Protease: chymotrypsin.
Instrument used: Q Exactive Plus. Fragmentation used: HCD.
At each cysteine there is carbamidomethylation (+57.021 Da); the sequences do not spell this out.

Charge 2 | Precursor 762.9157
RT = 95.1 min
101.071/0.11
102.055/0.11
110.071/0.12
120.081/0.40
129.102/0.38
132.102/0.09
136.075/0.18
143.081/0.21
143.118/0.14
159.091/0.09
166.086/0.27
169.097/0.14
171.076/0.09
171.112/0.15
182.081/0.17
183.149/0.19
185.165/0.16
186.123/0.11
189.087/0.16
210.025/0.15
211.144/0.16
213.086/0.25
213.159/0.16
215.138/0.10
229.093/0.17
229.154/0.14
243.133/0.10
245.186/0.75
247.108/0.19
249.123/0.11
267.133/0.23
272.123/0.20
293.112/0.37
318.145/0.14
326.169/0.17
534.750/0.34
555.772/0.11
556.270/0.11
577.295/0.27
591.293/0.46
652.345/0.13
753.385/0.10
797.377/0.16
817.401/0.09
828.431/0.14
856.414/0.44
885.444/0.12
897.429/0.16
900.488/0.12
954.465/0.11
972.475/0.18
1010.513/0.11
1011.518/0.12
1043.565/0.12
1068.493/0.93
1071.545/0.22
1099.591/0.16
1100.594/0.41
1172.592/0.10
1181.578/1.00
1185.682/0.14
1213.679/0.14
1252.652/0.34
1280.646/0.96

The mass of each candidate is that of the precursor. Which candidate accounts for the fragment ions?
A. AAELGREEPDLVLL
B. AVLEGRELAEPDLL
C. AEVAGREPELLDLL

A

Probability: 0.99
Labelled peaks: 102.06 [E immonium], 132.10 [y1+], 143.08 [b2+], 245.19 [y2+], 272.12 [b3+], 326.17 [internal PDL], 534.75 [b10++], 591.29 [b11++], 856.41 [b8+], 1068.49 [b10+], 1181.58 [b11+], 1252.65 [a12+], 1280.65 [b12+]